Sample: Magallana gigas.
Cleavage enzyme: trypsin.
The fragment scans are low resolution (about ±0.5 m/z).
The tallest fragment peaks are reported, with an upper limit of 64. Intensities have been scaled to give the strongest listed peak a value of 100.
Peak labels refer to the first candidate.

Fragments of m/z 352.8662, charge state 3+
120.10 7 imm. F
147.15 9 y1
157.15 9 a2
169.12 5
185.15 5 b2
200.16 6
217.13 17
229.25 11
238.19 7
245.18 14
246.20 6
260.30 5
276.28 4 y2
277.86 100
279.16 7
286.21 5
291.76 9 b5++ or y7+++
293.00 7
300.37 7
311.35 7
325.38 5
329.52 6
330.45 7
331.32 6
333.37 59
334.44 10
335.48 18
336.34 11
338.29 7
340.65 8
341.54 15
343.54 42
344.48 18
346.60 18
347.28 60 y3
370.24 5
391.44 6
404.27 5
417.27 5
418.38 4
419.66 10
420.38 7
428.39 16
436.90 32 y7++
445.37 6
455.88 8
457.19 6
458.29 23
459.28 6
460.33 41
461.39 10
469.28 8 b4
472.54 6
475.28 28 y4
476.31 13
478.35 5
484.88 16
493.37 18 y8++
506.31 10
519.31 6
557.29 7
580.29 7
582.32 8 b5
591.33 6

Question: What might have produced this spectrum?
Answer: AIHFIQAEK - 99%

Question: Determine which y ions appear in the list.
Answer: y1, y2, y3, y4, y7 and y8.

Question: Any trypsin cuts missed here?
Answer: There are none.

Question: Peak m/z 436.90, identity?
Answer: What appears at m/z 436.90 is y7++, namely the last 7 residues (HFIQAEK), charge 2+.

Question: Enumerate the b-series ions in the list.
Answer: b2, b4 and b5.